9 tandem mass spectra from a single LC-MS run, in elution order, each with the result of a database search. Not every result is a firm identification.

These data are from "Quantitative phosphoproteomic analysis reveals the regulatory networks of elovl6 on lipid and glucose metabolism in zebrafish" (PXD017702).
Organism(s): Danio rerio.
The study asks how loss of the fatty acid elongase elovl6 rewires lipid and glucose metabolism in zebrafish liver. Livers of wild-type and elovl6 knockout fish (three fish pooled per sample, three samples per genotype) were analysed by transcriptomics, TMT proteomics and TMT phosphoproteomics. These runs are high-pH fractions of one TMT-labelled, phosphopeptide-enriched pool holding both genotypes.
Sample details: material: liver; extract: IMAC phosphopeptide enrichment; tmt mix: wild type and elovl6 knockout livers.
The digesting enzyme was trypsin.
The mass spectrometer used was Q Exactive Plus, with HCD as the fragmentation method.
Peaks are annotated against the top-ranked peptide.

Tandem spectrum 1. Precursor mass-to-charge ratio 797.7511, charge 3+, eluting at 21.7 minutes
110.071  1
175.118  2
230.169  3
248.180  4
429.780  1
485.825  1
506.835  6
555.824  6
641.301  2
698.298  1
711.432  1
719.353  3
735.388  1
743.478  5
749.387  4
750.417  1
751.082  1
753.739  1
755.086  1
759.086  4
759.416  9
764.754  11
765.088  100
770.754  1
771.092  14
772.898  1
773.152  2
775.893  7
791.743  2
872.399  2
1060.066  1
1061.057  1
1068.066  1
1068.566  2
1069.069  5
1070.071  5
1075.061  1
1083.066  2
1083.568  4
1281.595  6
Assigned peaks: y1 +R at 175.118, y7 at 872.399, y11 at 1281.595, y11(2+) at 641.301, y12(2+) +R at 719.353, y13(2+) +I at 775.893, b5(2+) at 555.824, b3-H3PO4 at 743.478, b5-H3PO4(2+) at 506.835, b9-H3PO4(2+) at 711.432, b15-H3PO4(2+) at 1060.066, precursor-H3PO4(3+) at 765.088, precursor-H2O(3+) at 791.743, whole tag at 230.169
Potential peptides:
1. (+229.16)-SK(+229.16)S(+79.97)IRPPQSPPQNC(+57.02)TR 60%
2. (+229.16)-S(+79.97)K(+229.16)SIRPPQSPPQNC(+57.02)TR 30%

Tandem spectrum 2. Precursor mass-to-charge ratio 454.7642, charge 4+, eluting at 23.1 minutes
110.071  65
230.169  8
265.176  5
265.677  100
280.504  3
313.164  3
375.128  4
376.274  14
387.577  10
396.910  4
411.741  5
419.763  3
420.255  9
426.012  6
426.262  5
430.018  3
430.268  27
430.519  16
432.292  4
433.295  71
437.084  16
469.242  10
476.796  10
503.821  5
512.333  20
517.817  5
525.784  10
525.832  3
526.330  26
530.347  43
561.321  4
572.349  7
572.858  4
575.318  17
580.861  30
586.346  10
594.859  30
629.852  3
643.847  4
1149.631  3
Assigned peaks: y1 +K(+229.16) at 376.274, y2 +G at 433.295, y3 +P at 530.347, y3(2+) at 265.677, b5(2+) at 469.242, b5(3+) at 313.164, b6(2+) +L at 525.784, b7 +V at 1149.631, b7(2+) at 575.318, b8(2+) +H at 643.847, b5-H3PO4(2+) at 420.255, b6-H3PO4(2+) at 476.796, b7-H3PO4(2+) at 526.330, b8-H3PO4(2+) at 594.859, precursor-H3PO4(4+) at 430.268, Imm-H at 110.071, whole tag at 230.169, precursor-H3PO4(4+)+i at 430.519
Potential peptides:
1. (+229.16)-RLS(+79.97)RDLVHPGK(+229.16) 99%

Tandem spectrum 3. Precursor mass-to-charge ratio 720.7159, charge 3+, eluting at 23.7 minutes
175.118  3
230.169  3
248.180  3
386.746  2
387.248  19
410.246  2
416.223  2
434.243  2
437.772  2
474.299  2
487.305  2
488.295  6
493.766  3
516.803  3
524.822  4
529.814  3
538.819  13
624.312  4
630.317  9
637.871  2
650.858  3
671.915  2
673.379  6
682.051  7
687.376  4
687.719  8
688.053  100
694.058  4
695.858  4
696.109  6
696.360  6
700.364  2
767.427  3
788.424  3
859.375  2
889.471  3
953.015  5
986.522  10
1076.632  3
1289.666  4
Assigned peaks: y1 +R at 175.118, b3(2+) +(+229.16)-K(+229.16)AD at 387.248, b4(2+) +T at 437.772, b5(2+) +T at 488.295, b6 +T at 1076.632, b6(2+) at 538.819, b8(2+) +PT at 637.871, b11(2+) +TSA at 767.427, y4-H3PO4 at 416.223, y7-H3PO4 at 687.376, y8-H3PO4 at 788.424, y9-H3PO4 at 889.471, y10-H3PO4 at 986.522, y10-H3PO4(2+) at 493.766, y13-H3PO4 at 1289.666, b6-H2O(2+) at 529.814, precursor-H3PO4(3+) at 688.053, whole tag at 230.169
Potential peptides:
1. (+229.16)-K(+229.16)ADTTTPTTSAITAS(+79.97)R 60%
2. (+229.16)-K(+229.16)ADTTTPTTSAIT(+79.97)ASR 30%
3. (+229.16)-K(+229.16)ADTTTPTTS(+79.97)AITASR 10%

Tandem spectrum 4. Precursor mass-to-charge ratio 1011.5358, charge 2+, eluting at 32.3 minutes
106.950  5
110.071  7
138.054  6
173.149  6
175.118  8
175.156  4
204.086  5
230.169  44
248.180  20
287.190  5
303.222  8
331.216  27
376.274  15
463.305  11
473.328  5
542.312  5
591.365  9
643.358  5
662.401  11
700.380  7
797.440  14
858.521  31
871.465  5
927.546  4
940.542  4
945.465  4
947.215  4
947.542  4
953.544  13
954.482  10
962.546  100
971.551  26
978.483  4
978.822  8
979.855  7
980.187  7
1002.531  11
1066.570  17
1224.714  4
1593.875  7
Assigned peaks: y1 +K(+229.16) at 376.274, y2 +S at 463.305, y3 +Q at 591.365, y4 +A at 662.401, y6 +PV at 858.521, b1 +(+229.16)-T at 331.216, b3 +PN at 542.312, b4 +T at 643.358, b5 +G at 700.380, b6 +P at 797.440, y7-H3PO4 at 927.546, y10-H3PO4 at 1224.714, y14-H3PO4 at 1593.875, b9-H3PO4 at 1066.570, a1 at 303.222, precursor-H3PO4(2+) at 962.546, precursor-H2O(2+) at 1002.531, whole tag at 230.169
Potential peptides:
1. (+229.16)-TPNTGPSLS(+79.97)PVAQSK(+229.16) 98%

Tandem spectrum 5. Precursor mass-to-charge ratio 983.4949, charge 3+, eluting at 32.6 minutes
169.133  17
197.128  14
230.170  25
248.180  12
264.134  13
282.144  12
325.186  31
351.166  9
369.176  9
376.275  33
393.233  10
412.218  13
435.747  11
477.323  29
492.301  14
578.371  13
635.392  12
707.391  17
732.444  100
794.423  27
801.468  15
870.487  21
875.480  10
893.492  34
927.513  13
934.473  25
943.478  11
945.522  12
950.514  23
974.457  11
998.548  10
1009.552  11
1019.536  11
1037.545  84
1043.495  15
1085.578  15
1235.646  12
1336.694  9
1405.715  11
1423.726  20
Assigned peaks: y1 +K(+229.16) at 376.275, y2 +T at 477.323, y3 +T at 578.371, y4 +G at 635.392, y5 +P at 732.444, y8 +GSS(+79.97) at 1043.495, b1 +(+229.16)-Y at 393.233, b2 +V at 492.301, b4 +SQ at 707.391, b5 +S at 794.423, b6 +V at 893.492, b7 +G at 950.514, b8 +S at 1037.545, b10 +PT at 1235.646, b11 +T at 1336.694, b12 +S at 1423.726, y6-H3PO4 at 801.468, y8-H3PO4 at 945.522, b6-H2O at 875.480, b8-H2O at 1019.536, b12-H2O at 1405.715, a8 at 1009.552, internal PV-CO at 169.133, internal PV at 197.128, internal PVQ at 325.186, internal SPVQ at 412.218, whole tag at 230.170
Potential peptides:
1. (+229.16)-YVSQSVGSPTTSPVQSAGSS(+79.97)PGTTK(+229.16) 98%

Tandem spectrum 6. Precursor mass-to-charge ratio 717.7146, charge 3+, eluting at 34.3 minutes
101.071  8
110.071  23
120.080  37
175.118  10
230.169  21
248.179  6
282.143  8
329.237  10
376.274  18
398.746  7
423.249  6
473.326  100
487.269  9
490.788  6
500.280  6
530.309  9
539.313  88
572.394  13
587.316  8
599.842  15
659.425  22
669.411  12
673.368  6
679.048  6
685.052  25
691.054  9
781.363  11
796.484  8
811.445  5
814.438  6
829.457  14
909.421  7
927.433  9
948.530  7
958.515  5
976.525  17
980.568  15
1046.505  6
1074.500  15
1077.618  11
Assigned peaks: y1 +K(+229.16) at 376.274, y2 +P at 473.326, y3 +V at 572.394, y4 +S at 659.425, y5 +H at 796.484, y5(2+) at 398.746, y7 +PS at 980.568, y7(2+) at 490.788, y8 +P at 1077.618, y8(2+) at 539.313, b6 at 927.433, b7 +F at 1074.500, y8-H2O(2+) at 530.309, b3-H3PO4 at 487.269, b5-H2O at 781.363, b6-H3PO4 at 829.457, b6-H2O at 909.421, b7-H3PO4 at 976.525, a7 at 1046.505, precursor-H3PO4(3+) at 685.052, internal PPS at 282.143, Imm-Q at 101.071, Imm-H at 110.071, Imm-F at 120.080, whole tag at 230.169
Potential peptides:
1. (+229.16)-TS(+79.97)SLTQFPPSHSVPK(+229.16) 35%
2. (+229.16)-TSS(+79.97)LTQFPPSHSVPK(+229.16) 30%
3. (+229.16)-T(+79.97)SSLTQFPPSHSVPK(+229.16) 30%

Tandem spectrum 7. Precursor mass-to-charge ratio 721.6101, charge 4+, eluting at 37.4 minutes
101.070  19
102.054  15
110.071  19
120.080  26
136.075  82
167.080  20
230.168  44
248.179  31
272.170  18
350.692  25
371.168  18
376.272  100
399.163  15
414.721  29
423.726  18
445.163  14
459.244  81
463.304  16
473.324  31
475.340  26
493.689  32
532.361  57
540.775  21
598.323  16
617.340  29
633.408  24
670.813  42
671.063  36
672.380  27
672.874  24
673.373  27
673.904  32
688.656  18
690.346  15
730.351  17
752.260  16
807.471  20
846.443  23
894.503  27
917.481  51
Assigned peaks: y1 +K(+229.16) at 376.272, y2 +V at 475.340, y3 +G at 532.361, y4 +T at 633.408, y6 +SS at 807.471, y7 +S at 894.503, y10(2+) +PGF at 598.323, y12(2+) +PS(+79.97) at 730.351, b4 at 617.340, b6 +TQ at 846.443, b7 +A at 917.481, Imm-Q at 101.070, Imm-F at 120.080, Imm-Y at 136.075, whole tag at 230.168
Potential peptides:
1. (+229.16)-TASQTQAYASSVPS(+79.97)PGFSSSTGVK(+229.16) 65%
2. (+229.16)-TASQTQAYAS(+79.97)SVPSPGFSSSTGVK(+229.16) 10%
3. (+229.16)-TASQTQAYASS(+79.97)VPSPGFSSSTGVK(+229.16) 10%

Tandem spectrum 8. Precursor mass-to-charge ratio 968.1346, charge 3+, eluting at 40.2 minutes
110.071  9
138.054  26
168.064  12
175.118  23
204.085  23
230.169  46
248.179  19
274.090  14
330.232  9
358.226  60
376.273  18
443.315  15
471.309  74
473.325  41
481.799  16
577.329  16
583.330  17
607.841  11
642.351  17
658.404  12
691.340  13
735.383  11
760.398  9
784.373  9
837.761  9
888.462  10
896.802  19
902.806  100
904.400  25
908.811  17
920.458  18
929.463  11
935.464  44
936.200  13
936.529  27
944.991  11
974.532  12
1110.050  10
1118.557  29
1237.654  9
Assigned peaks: y1 +R at 175.118, b1 +(+229.16)-Q at 358.226, b2 +I at 471.309, b9 at 1237.654, y6-H3PO4(2+) at 481.799, y8-H3PO4(2+) at 607.841, y9-H3PO4(2+) at 691.340, y11-H3PO4(2+) at 784.373, a1 at 330.232, a2 at 443.315, precursor-H3PO4(3+) at 935.464, Imm-H at 110.071, whole tag at 230.169
Potential peptides:
1. (+229.16)-QIPPLENTDADS(+79.97)HDS(+79.97)FK(+229.16)LTR 70%
2. (+229.16)-QIPPLENTDADS(+79.97)HDSFK(+229.16)LT(+79.97)R 15%
3. something unlisted 15%

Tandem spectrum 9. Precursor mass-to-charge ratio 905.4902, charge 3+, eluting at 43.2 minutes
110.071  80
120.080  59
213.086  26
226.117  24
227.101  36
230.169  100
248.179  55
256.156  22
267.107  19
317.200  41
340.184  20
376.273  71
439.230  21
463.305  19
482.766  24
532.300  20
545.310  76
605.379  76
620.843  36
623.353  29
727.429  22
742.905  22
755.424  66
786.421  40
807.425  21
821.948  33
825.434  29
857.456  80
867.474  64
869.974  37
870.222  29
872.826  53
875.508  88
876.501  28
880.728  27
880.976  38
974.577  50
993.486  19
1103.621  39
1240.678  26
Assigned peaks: y1 +K(+229.16) at 376.273, y4 +GAT at 605.379, y7 +GNV at 875.508, y8 +V at 974.577, y9 +E at 1103.621, y10 +H at 1240.678, y10(2+) at 620.843, b1 +(+229.16)-S at 317.200, b3 +VE at 545.310, b7-H3PO4 at 867.474, b14-H3PO4(2+) at 821.948, precursor-H3PO4(3+) at 872.826, internal EP at 227.101, internal HE at 267.107, Imm-H at 110.071, whole tag at 230.169
Potential peptides:
1. (+229.16)-SVEPGVS(+79.97)PVISIHEVGNVGATK(+229.16) 90%